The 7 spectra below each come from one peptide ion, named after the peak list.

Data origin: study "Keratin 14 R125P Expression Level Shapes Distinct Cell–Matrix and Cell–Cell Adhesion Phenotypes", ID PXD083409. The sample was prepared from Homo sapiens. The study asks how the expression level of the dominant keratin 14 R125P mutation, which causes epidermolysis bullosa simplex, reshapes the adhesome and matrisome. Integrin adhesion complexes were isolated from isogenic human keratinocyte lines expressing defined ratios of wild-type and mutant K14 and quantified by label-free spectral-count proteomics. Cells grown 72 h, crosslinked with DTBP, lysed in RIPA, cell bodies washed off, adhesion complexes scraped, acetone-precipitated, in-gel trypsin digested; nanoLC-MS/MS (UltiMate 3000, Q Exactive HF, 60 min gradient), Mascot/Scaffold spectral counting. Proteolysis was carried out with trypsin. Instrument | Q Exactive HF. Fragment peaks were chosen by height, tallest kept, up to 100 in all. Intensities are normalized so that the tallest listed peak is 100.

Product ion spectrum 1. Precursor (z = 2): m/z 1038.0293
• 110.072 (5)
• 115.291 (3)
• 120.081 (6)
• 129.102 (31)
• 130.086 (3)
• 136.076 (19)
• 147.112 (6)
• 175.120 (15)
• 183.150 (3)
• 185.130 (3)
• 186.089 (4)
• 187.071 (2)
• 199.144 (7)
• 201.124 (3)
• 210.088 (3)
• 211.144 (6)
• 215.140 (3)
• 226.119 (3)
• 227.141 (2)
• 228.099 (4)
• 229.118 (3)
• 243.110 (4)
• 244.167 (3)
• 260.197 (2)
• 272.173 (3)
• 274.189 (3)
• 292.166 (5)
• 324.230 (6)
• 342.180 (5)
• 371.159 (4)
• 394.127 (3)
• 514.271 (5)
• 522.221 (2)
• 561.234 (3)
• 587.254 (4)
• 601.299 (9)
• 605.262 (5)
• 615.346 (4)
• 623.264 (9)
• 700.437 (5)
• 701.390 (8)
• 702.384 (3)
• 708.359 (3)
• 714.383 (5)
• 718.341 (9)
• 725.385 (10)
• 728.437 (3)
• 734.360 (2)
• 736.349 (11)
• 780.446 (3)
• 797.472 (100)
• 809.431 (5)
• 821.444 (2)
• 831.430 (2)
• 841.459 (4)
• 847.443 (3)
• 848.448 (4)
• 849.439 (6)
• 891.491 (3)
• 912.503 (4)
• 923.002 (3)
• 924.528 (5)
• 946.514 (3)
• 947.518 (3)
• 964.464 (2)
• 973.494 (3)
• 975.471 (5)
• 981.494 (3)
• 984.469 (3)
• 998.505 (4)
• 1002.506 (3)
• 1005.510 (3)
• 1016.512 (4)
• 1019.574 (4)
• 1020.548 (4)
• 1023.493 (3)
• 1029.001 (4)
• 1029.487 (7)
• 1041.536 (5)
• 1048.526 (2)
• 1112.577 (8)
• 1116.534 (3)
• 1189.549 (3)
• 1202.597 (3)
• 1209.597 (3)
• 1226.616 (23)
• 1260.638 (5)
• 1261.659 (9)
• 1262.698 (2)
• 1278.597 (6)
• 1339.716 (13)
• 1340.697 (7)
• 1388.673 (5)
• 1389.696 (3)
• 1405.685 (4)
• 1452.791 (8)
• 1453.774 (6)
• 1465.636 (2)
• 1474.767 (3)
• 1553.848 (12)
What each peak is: 175.120 = y1 | 274.189 = y2 | 797.472 = y7 | 912.503 = y8 | 1041.536 = y9 | 1112.577 = y10 | 1226.616 = y11 | 1339.716 = y12 | 1452.791 = y13 | 1553.848 = y14 | 841.459 = y15²⁺ | 923.002 = y16²⁺ | 394.127 = b3 | 522.221 = b4 | 623.264 = b5 | 736.349 = b6 | 849.439 = b7 | 1278.597 = b11 | 780.446 = y7-NH3 | 1209.597 = y11-NH3 | 605.262 = b5-H2O | 718.341 = b6-H2O | 831.430 = b7-H2O | 1016.512 = b9-H2O | 708.359 = a6 | 821.444 = a7 | 186.089 = NA internal | 199.144 = VV internal | 215.140 = TL internal | 292.166 = YK internal | 136.076 = immonium Y
Peptide matches:
- DDYKTLINAEDPPMVVVR, firm, 99%
Modified residues: none; Theoretical neutral mass: 2074.0405 Da; Intensity explained: 50%; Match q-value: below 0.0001; From protein: Ras GTPase-activating-like protein IQGAP1 (IQGAP1, P46940)

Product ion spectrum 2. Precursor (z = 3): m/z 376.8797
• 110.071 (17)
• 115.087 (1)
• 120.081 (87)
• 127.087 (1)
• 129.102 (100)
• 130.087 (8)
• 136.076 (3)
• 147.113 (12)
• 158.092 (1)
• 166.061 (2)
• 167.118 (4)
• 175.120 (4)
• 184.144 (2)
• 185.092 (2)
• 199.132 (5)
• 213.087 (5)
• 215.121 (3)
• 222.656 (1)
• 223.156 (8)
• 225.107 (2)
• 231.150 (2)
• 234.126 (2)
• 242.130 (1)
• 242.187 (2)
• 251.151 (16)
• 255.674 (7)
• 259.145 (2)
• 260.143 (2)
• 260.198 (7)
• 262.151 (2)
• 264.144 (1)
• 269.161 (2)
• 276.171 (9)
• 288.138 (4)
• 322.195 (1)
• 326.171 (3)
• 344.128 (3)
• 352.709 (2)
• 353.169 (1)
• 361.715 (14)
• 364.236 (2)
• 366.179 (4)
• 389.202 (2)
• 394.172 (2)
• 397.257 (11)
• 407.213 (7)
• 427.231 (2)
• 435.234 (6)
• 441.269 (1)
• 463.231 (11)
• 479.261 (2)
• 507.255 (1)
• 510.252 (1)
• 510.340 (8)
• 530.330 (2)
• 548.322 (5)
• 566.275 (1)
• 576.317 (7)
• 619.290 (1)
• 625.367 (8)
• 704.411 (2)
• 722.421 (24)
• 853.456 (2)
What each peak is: 147.113 = y1 | 260.198 = y2 | 397.257 = y3 | 199.132 = y3²⁺ | 510.340 = y4 | 255.674 = y4²⁺ | 625.367 = y5 | 722.421 = y6 | 361.715 = y6²⁺ | 853.456 = y7 | 427.231 = y7²⁺ | 276.171 = b2 | 407.213 = b3 | 619.290 = b5 | 129.102 = y1-H2O | 130.087 = y1-NH3 | 242.187 = y2-H2O | 704.411 = y6-H2O | 352.709 = y6-H2O²⁺ | 259.145 = b2-NH3 | 389.202 = b3-H2O | 185.092 = PD-CO internal | 213.087 = PD internal | 223.156 = LH-CO internal | 251.151 = LH internal | 260.143 = KM internal | 326.171 = PDL internal | 344.128 = MPD internal | 364.236 = LHL internal | 366.179 = DLH internal | 463.231 = PDLH internal | 479.261 = DLHL internal | 576.317 = PDLHL internal | 110.071 = immonium H | 120.081 = immonium F
Peptide matches:
- FKMPDLHLK, firm, 99%
Modified residues: none; Theoretical neutral mass: 1127.6161 Da; Intensity explained: 87%; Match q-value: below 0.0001; From protein: Neuroblast differentiation-associated protein AHNAK (AHNAK, Q09666)

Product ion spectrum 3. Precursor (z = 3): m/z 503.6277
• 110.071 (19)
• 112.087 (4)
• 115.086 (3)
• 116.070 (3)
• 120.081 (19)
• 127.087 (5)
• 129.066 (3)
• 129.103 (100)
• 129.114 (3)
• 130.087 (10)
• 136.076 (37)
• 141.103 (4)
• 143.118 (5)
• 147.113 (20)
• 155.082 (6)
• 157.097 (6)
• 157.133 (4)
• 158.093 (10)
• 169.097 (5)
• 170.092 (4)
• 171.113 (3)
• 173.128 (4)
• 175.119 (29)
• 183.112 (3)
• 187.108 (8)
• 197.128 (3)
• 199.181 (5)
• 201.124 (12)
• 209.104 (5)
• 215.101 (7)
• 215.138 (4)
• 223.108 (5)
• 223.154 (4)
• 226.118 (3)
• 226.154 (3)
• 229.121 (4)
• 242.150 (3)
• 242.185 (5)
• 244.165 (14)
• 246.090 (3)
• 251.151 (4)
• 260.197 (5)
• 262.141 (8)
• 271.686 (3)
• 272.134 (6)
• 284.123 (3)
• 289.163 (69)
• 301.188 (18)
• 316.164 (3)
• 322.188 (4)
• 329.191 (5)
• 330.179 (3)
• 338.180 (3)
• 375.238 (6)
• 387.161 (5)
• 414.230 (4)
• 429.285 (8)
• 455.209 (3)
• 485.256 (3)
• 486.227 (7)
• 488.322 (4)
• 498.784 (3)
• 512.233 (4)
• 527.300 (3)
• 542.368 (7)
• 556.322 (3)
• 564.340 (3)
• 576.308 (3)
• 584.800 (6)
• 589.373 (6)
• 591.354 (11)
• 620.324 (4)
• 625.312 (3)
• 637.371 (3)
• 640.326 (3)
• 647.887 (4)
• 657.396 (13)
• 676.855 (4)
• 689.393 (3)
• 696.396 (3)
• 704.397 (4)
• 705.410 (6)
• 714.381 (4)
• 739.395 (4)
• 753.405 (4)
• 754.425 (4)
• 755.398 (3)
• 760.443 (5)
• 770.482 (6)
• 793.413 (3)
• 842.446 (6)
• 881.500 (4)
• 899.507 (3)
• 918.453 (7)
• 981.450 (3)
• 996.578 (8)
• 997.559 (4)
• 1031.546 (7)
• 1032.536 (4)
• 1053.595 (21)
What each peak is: 147.113 = y1 | 244.165 = y2 | 301.188 = y3 | 429.285 = y4 | 542.368 = y5 | 271.686 = y5²⁺ | 657.396 = y6 | 770.482 = y7 | 899.507 = y8 | 996.578 = y9 | 498.784 = y9²⁺ | 1053.595 = y10 | 527.300 = y10²⁺ | 591.354 = y11²⁺ | 647.887 = y12²⁺ | 705.410 = y13²⁺ | 215.101 = b2 | 739.395 = b7 | 129.103 = y1-H2O | 130.087 = y1-NH3 | 226.154 = y2-H2O | 881.500 = y8-H2O | 696.396 = y13-H2O²⁺ | 187.108 = a2 | 284.123 = GPE internal
Peptide matches:
- VDLKGPEIDIKGPK, firm, 99%
Modified residues: none; Theoretical neutral mass: 1507.8610 Da; Intensity explained: 38%; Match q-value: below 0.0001; From protein: Protein AHNAK2 (AHNAK2, Q8IVF2)

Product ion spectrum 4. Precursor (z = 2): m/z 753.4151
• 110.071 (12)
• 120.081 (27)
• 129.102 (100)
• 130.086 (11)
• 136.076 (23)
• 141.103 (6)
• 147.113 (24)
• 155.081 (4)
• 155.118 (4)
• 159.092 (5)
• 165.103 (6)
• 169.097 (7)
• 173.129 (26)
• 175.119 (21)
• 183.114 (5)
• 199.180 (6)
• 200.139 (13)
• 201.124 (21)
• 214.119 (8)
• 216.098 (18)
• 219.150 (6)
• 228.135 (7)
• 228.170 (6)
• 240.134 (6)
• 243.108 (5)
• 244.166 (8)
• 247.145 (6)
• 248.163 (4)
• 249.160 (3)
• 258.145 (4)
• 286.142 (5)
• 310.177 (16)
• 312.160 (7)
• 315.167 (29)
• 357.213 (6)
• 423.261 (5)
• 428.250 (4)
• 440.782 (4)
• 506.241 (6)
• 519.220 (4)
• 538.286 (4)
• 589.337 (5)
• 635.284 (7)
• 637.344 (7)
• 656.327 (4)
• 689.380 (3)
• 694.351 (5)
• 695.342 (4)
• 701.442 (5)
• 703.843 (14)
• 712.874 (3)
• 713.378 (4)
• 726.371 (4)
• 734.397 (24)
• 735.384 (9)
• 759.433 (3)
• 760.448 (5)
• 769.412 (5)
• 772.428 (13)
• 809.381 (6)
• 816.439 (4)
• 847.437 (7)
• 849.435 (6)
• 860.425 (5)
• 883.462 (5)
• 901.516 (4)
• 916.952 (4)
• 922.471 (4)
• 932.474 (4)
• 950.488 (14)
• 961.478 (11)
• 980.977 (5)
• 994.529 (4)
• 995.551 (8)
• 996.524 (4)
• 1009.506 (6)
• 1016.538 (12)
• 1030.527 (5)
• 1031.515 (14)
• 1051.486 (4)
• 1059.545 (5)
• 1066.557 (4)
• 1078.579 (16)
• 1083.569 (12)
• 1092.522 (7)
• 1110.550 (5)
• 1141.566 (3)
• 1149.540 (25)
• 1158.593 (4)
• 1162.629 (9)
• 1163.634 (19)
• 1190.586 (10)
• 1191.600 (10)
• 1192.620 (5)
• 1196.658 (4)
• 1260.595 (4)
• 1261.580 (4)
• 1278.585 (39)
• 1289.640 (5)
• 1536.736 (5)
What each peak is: 147.113 = y1 | 310.177 = y2 | 423.261 = y3 | 538.286 = y4 | 849.435 = y7 | 950.488 = y8 | 1078.579 = y9 | 201.124 = b2 | 315.167 = b3 | 428.250 = b4 | 772.428 = b7 | 1083.569 = b10 | 1196.658 = b11 | 129.102 = y1-H2O | 130.086 = y1-NH3 | 932.474 = y8-H2O | 183.114 = b2-H2O | 173.129 = a2 | 136.076 = immonium Y
Peptide matches:
- SLNIKTDPVDIYK, firm, 99%
Modified residues: none; Theoretical neutral mass: 1504.8137 Da; Intensity explained: 35%; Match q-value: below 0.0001; From protein: Ras GTPase-activating-like protein IQGAP1 (IQGAP1, P46940)

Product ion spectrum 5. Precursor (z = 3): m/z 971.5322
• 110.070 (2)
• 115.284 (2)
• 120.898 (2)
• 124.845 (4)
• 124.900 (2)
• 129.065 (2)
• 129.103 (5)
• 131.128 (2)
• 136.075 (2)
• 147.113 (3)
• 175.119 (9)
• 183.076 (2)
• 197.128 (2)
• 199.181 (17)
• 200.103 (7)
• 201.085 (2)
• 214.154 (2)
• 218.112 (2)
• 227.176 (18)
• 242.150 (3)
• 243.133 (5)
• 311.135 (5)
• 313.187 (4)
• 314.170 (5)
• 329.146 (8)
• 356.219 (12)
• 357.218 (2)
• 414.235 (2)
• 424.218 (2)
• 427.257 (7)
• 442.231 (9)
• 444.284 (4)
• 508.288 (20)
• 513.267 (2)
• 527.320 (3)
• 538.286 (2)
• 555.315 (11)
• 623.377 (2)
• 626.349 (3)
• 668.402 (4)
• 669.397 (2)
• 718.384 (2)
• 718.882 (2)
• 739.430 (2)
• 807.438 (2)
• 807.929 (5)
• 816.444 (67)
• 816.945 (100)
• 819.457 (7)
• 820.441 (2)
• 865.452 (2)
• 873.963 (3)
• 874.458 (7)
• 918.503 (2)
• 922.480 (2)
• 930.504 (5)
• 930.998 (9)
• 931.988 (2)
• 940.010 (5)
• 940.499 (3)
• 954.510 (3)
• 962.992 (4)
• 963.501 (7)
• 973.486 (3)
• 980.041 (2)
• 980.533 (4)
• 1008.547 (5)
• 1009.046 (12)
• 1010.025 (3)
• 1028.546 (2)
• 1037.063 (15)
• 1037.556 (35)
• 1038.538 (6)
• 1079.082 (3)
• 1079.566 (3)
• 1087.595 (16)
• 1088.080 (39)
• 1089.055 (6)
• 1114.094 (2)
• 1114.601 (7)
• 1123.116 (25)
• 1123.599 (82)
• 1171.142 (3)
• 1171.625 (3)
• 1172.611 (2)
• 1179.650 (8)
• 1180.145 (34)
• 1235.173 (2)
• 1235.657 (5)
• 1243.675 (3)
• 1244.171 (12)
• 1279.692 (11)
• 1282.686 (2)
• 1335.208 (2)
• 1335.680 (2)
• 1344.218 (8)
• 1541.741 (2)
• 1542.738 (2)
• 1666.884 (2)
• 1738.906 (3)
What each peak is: 175.119 = y1 | 508.288 = y4 | 918.503 = y8 | 718.384 = y12²⁺ | 816.444 = y14²⁺ | 873.963 = y15²⁺ | 930.504 = y16²⁺ | 980.041 = y17²⁺ | 1008.547 = y18²⁺ | 1037.063 = y19²⁺ | 1087.595 = y20²⁺ | 1123.116 = y21²⁺ | 1179.650 = y22²⁺ | 1243.675 = y23²⁺ | 227.176 = b2 | 356.219 = b3 | 427.257 = b4 | 555.315 = b5 | 668.402 = b6 | 739.430 = b7 | 954.510 = b10 | 807.438 = y14-H2O²⁺ | 807.929 = y14-NH3²⁺ | 865.452 = y15-NH3²⁺ | 1028.546 = y19-NH3²⁺ | 1079.082 = y20-NH3²⁺ | 1114.094 = y21-H2O²⁺ | 1114.601 = y21-NH3²⁺ | 1171.142 = y22-NH3²⁺ | 1235.173 = y23-NH3²⁺ | 1335.208 = y25-NH3²⁺ | 538.286 = b5-NH3 | 1244.171 = b24-NH3²⁺ | 1279.692 = b25-NH3²⁺ | 199.181 = a2 | 527.320 = a5 | 311.135 = EAQ-H2O internal | 313.187 = AQI internal | 314.170 = LEA internal | 329.146 = EAQ internal | 414.235 = QIAT internal | 442.231 = LEAQ internal | 110.070 = immonium H | 136.075 = immonium Y | 718.882 = y12²⁺+i | 816.945 = y14²⁺+i | 930.998 = y16²⁺+i | 1037.556 = y19²⁺+i
Peptide matches:
- LLEAQIATGGVIDPVHSHRVPVDVAYR, firm, 99%
Modified residues: none; Theoretical neutral mass: 2911.5668 Da; Intensity explained: 60%; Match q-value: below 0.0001

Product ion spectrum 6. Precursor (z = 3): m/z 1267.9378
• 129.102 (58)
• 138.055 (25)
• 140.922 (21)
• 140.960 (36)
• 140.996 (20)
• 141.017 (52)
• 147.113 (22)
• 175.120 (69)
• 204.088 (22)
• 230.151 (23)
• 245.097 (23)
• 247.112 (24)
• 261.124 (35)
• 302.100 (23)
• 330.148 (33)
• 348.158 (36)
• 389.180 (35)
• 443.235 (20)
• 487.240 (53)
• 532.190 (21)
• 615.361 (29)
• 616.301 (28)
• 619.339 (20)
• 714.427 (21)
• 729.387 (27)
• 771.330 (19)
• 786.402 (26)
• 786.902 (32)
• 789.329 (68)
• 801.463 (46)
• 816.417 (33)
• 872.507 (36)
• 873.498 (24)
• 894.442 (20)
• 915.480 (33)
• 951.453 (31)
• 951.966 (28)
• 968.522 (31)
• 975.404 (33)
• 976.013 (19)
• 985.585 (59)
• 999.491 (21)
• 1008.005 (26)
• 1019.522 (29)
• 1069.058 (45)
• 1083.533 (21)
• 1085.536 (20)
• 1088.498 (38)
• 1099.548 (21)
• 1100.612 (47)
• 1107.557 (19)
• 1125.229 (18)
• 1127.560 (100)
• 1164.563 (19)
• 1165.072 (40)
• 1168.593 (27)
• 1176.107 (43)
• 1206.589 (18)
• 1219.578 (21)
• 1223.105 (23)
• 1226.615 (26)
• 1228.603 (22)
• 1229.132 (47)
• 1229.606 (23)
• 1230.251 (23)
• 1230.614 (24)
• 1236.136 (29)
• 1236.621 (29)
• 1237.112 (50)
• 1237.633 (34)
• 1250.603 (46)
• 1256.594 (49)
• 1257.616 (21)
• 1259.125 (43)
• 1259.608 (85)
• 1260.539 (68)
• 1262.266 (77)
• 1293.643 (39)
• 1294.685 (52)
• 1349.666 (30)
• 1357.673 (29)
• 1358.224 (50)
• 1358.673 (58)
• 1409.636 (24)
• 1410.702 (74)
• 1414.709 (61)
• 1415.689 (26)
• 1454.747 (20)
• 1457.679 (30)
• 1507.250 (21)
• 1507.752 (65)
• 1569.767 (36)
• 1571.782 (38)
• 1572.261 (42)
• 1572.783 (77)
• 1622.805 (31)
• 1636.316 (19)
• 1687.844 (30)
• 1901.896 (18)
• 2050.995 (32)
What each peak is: 175.120 = y1 | 615.361 = y5 | 714.427 = y6 | 801.463 = y7 | 872.507 = y8 | 985.585 = y9 | 1100.612 = y10 | 619.339 = y11²⁺ | 1294.685 = y12 | 729.387 = y13²⁺ | 1571.782 = y14 | 786.402 = y14²⁺ | 894.442 = y16²⁺ | 1901.896 = y17 | 951.453 = y17²⁺ | 1008.005 = y18²⁺ | 1107.557 = y20²⁺ | 1164.563 = y21²⁺ | 1357.673 = y24²⁺ | 1507.250 = y26²⁺ | 1229.606 = y32³⁺ | 302.100 = b3 | 532.190 = b5 | 789.329 = b7 | 975.404 = b8 | 1088.498 = b9 | 999.491 = y18-NH3²⁺ | 771.330 = b7-H2O | 1262.266 = p-NH3³⁺ | 786.902 = y14²⁺+i | 1165.072 = y21²⁺+i | 1507.752 = y26²⁺+i
Peptide matches:
- DADETKEWIEEKNQALNTDNYGHDLASVQALQR, firm, 99%
Modified residues: none; Theoretical neutral mass: 3800.7878 Da; Intensity explained: 32%; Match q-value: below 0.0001; From protein: Spectrin alpha chain, non-erythrocytic 1 (SPTAN1, Q13813)

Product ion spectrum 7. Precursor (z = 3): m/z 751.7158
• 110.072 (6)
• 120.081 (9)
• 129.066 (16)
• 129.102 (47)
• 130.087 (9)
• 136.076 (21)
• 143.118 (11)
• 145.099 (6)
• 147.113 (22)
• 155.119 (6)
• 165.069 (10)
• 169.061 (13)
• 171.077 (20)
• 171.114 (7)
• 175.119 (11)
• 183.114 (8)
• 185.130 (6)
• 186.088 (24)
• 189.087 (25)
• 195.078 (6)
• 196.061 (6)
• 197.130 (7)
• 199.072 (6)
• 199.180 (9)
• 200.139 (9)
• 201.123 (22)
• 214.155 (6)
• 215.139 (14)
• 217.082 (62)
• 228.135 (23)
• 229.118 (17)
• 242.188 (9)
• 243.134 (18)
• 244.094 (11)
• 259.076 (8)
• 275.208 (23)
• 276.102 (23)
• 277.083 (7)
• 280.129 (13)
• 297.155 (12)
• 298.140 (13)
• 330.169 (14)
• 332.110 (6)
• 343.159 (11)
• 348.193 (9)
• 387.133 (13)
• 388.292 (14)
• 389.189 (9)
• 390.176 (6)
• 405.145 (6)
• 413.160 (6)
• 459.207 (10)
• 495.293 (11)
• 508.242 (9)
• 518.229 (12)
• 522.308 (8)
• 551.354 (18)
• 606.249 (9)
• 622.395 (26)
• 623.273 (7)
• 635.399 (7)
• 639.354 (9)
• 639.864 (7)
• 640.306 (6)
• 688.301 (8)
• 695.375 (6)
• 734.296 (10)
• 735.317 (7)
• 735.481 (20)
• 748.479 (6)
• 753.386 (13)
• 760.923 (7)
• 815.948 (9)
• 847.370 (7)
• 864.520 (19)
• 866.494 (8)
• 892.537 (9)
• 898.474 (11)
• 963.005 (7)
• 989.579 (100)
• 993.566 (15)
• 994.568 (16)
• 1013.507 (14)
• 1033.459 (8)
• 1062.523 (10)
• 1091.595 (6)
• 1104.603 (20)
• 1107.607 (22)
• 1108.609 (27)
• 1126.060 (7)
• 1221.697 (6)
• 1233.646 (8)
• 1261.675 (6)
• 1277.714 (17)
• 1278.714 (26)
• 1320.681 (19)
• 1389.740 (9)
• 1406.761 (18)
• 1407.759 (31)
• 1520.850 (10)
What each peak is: 147.113 = y1 | 275.208 = y2 | 388.292 = y3 | 551.354 = y4 | 622.395 = y5 | 735.481 = y6 | 864.520 = y7 | 993.566 = y8 | 1107.607 = y9 | 1277.714 = y11 | 639.354 = y11²⁺ | 1406.761 = y12 | 217.082 = b2 | 330.169 = b3 | 459.207 = b4 | 606.249 = b5 | 734.296 = b6 | 847.370 = b7 | 1033.459 = b9 | 129.102 = y1-H2O | 130.087 = y1-NH3 | 1389.740 = y12-NH3 | 695.375 = y12-NH3²⁺ | 815.948 = y14-NH3²⁺ | 199.072 = b2-H2O | 189.087 = a2 | 348.193 = LAY internal | 387.133 = EM[+15.9949]Q-H2O internal | 389.189 = M[+15.9949]QI internal | 405.145 = EM[+15.9949]Q internal | 518.229 = LEM[+15.9949]Q internal | 136.076 = immonium Y | 994.568 = y8+i | 1108.609 = y9+i | 1278.714 = y11+i
Peptide matches:
- TDLEM[+15.9949]QIEGLNEELAYLKK, firm, 99%
Modified residues: oxidation on M5; Theoretical neutral mass: 2252.1246 Da; Intensity explained: 43%; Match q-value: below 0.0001; From protein: Keratin, type I cytoskeletal 15 (KRT15, P19012)